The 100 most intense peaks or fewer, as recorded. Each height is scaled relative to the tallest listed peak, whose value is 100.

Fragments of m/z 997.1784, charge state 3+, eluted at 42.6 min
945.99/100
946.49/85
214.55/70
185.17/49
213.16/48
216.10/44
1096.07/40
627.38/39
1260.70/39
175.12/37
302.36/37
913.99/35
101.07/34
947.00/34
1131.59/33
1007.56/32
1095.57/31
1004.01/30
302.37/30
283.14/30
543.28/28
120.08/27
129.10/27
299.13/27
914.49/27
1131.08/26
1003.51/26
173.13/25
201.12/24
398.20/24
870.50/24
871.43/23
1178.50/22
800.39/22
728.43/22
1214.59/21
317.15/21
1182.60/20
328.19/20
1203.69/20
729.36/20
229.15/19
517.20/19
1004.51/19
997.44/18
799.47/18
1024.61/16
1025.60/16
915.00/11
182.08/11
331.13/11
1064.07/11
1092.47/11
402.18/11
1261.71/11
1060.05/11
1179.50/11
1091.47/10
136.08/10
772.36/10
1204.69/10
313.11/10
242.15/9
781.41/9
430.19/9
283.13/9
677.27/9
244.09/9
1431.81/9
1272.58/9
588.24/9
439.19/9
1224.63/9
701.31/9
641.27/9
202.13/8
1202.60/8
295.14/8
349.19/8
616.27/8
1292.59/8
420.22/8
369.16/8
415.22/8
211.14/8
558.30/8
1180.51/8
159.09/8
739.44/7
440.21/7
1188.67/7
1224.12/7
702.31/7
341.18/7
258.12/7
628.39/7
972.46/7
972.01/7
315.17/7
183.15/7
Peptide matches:
  IVDSQWAALDPSQ[+0.9840]M[+15.9949]GLGPVHAATPILER	moderate, 80%
Precursor neutral mass: 2988.513 Da
Assignments:
mz,ion
101.07,Q immonium
159.09,W immonium
175.12,y1
185.17,a2
213.16,b2
313.11,int(DSQ-H2O)
328.19,b3
331.13,int(DSQ)
341.18,int(AATP)
402.18,int(SQW)
415.22,b4
430.19,int(VDSQ)
517.20,int(DSQW)
543.28,b5
627.38,y5
628.39,y5 isotope
728.43,y6
729.36,b6
799.47,y7
800.39,b7
870.50,y8
871.43,b8
913.99,y18-CH4SO++
914.49,y18-CH4SO++ isotope
915.00,y18-CH4SO++ 2nd isotope
945.99,y18++
946.49,y18++ isotope
947.00,y18++ 2nd isotope
1003.51,y19++
1004.01,y19++ isotope
1004.51,y19++ 2nd isotope
1007.56,y9
1060.05,y20++
1095.57,y21++
1096.07,y21++ isotope
1131.08,y22++
1131.59,y22++ isotope
1203.69,y11
1204.69,y11 isotope
1224.12,y23++
1224.63,y23++ isotope
1260.70,y12
1261.71,y12 isotope

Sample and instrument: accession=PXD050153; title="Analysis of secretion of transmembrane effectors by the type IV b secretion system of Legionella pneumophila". The sample under study is from Legionella pneumophila. The protease used was trypsin. Instrument and fragmentation method: Q Exactive, HCD.